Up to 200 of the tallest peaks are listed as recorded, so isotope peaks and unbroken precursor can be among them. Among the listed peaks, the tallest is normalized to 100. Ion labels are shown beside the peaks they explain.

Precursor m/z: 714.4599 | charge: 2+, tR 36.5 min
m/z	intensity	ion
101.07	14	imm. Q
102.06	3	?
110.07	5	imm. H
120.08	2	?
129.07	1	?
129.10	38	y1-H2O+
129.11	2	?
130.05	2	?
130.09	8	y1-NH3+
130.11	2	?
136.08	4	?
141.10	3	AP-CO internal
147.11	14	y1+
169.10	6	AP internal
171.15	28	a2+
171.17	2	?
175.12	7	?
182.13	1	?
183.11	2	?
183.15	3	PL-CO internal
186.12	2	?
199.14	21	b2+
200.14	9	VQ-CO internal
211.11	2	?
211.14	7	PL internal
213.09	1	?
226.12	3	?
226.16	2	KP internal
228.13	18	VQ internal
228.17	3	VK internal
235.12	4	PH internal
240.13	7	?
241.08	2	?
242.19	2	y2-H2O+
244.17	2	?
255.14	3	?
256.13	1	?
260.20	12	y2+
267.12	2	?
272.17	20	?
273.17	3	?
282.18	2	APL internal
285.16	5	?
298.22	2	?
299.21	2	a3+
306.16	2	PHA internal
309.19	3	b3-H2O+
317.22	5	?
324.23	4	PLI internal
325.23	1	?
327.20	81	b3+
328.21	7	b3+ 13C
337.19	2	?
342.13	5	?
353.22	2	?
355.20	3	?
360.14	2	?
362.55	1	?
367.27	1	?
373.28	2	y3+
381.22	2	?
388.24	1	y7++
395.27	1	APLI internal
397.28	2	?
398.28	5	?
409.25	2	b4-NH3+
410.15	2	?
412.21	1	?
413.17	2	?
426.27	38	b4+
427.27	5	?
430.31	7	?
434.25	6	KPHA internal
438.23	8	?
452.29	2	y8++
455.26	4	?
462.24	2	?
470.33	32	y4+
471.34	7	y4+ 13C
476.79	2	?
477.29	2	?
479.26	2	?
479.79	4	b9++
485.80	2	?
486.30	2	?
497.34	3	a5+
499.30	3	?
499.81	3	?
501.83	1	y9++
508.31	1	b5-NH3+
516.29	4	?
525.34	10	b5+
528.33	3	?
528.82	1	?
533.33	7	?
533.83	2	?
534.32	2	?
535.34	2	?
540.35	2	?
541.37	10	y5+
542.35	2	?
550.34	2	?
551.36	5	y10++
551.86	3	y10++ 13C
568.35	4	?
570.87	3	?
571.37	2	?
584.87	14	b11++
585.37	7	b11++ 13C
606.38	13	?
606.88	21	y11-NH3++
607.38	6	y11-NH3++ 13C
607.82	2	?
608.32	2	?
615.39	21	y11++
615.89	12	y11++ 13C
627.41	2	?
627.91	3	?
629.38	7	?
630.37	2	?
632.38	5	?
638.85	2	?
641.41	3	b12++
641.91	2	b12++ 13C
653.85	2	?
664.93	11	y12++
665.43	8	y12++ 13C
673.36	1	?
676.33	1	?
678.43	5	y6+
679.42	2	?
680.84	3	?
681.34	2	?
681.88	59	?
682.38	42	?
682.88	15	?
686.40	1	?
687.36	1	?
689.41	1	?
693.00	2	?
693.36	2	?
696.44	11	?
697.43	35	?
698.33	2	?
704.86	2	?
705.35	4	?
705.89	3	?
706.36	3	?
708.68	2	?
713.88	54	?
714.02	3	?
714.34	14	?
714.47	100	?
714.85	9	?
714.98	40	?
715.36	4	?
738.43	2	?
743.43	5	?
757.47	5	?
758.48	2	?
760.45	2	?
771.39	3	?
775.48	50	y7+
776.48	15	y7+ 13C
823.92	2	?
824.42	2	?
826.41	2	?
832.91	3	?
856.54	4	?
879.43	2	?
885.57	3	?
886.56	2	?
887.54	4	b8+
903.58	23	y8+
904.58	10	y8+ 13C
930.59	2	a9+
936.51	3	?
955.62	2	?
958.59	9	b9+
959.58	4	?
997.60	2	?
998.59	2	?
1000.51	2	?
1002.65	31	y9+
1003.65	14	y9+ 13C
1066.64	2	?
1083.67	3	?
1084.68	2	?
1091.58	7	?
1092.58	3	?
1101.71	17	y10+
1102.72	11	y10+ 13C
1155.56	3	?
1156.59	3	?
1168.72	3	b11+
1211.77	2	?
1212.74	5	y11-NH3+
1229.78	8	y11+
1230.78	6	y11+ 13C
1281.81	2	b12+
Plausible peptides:
- VVQVVKPHAPLIK, probability 0.99
Modified residues: none
Theoretical neutral mass: 1426.9024 Da
Mass error: +2.0 ppm
Explained intensity: 51%

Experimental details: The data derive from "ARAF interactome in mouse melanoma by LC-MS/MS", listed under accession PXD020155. The sample was sourced from Mus musculus. Conditions of this sample: strain: NRAS-mutated mouse melanoma cells; material: cultured melanoma cells; medium: HAM F-12 with 10% fetal bovine serum; extract: anti-ARAF immunoprecipitation, on-bead tryptic digest. Protein cleavage by trypsin. Instrument: Q Exactive HF-X; fragmentation: HCD.